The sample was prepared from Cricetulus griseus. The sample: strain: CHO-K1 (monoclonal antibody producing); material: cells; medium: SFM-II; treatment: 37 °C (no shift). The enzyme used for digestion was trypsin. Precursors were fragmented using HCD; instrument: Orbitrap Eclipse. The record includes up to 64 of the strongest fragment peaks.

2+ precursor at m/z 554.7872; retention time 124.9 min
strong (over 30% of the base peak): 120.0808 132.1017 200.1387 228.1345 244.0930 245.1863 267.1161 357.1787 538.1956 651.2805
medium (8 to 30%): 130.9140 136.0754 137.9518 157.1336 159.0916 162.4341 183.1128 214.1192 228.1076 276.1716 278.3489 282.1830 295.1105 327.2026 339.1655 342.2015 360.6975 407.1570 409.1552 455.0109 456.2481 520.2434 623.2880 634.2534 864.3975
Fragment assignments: y1 (132.10) | y2 (245.19) | b2 (295.11) | b3 (409.16) | b4 (538.20) | b5 (651.28) | b7 (864.40) | y3-NH3 (342.20) | b5-NH3 (634.25) | a2 (267.12) | a5 (623.29) | int NL-CO (200.14) | int VN (214.12) | int NL (228.13) | int NE (244.09) | int IVN (327.20) | int NEI-H2O (339.17) | int NEI (357.18) | int YNE (407.16) | int NEIV (456.25) | int YNEI (520.24) | Y immonium (136.08)
Top candidate: MYNEIVNLL
P(correct): 99%
Mods: none; Chemical formula: C50H81N11O15S; Monoisotopic mass: 1107.5634 Da; Matched intensity: 82%; Backbone bonds with an ion: 6 of 8; Precursor neutral mass: 1107.560 Da; Peptide ends: one end was not made by the enzyme; Order not shown by the fragments: M1-Y2, V6-N7